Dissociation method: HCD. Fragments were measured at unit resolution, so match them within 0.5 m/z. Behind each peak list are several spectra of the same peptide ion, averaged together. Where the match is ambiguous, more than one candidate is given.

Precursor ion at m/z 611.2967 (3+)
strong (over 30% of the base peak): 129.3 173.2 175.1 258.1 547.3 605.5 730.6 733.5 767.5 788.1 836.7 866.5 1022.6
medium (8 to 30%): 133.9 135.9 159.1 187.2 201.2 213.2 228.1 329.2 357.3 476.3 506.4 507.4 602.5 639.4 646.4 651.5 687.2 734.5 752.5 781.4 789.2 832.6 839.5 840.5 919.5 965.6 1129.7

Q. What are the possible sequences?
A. C(+57.02)PDSSRPLSVSVAWDR
Assignment confidence: 0.99

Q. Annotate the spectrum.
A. 159.1 immonium W, 175.1 y1, 187.2 b3++, 258.1 b2, 476.3 y3, 547.3 y4, 605.5 precursor-H2O+++, 646.4 y5, 687.2 y12++, 730.6 y13++, 733.5 y6, 734.5 y6 isotope, 788.1 y14++, 832.6 y7, 836.7 y15++, 919.5 y8, 1129.7 y10

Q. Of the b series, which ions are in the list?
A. b2 and b3.

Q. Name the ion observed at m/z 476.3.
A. The signal at m/z 476.3 is annotated y3: the last 3 residues (WDR), charge 1+.